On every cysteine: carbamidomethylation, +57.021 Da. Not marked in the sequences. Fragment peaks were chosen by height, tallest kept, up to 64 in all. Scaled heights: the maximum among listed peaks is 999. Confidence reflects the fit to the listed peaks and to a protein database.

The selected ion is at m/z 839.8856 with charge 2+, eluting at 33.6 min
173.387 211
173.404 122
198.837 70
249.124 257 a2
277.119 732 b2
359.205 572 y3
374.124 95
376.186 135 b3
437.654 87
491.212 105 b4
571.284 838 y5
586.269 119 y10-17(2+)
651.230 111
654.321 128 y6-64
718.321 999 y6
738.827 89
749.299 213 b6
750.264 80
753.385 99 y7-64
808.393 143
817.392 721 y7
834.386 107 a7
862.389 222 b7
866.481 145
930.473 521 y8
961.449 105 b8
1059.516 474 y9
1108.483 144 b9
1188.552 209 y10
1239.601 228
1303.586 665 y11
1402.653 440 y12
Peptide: FEVDEELVM[Oxidation]PDPSR, probability 99%
Mods: oxidation on M9
Matched intensity: 85%
Protein: UvrABC system protein A (uvrA, A0A0D8FX64)
Neutral mass: 1677.757 Da
Order not fixed by the main ion series: F1-E2, P10-D11, P12-R14

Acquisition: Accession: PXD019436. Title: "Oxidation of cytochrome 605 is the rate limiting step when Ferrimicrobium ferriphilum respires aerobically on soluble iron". Organism(s): Ferrimicrobium acidiphilum DSM 19497. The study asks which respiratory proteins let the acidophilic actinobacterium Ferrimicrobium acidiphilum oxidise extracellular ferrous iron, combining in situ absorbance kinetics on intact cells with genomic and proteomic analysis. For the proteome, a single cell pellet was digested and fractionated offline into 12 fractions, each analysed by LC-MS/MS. The digesting enzyme was trypsin. For these measurements the instrument was Orbitrap Fusion and fragmentation was done by HCD.